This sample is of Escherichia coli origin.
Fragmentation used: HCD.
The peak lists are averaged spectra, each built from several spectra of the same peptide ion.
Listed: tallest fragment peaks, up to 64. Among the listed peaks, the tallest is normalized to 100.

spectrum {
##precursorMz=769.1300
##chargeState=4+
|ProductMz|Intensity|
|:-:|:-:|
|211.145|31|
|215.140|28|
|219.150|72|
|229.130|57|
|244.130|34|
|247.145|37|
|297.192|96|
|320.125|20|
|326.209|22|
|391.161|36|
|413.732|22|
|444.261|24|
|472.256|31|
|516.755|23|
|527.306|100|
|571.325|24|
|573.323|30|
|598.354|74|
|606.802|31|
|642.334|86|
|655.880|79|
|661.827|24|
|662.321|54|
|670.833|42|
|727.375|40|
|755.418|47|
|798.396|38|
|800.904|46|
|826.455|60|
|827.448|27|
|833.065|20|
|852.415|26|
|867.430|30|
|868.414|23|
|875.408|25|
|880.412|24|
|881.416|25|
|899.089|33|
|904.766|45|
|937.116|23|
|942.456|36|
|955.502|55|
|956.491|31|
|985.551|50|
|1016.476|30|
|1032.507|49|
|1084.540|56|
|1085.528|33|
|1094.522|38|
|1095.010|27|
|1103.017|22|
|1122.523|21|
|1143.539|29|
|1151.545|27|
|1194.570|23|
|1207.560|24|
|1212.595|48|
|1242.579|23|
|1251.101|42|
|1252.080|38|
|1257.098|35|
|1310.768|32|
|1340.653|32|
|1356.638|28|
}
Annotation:
ion	m/z
y4	527.306
y5 +D	642.334
y6 +I	755.418
y7 +A	826.455
y7++	413.732
y8 +E	955.502
y9 +E	1084.540
y10 +Q	1212.595
y10++	606.802
y11 +Q	1340.653
y11++	670.833
y12++ +L	727.375
y13++ +F	800.904
y14++ +C	852.415
y11-H2O++	661.827
y11-NH3++	662.321
internal PGGIF	472.256
internal PGGIFV	571.325
y7 isotope	827.448
y8 isotope	956.491
y9 isotope	1085.528
Likeliest peptide: CLNPGGIFVAQNGVCFLQQEEAIDSHRK, probable, 90%
Monoisotopic mass: 3072.4910 Da | Bond coverage: 11 of 27 | Protein: Polyamine aminopropyltransferase (speE, P09158) | Position in protein: 181-208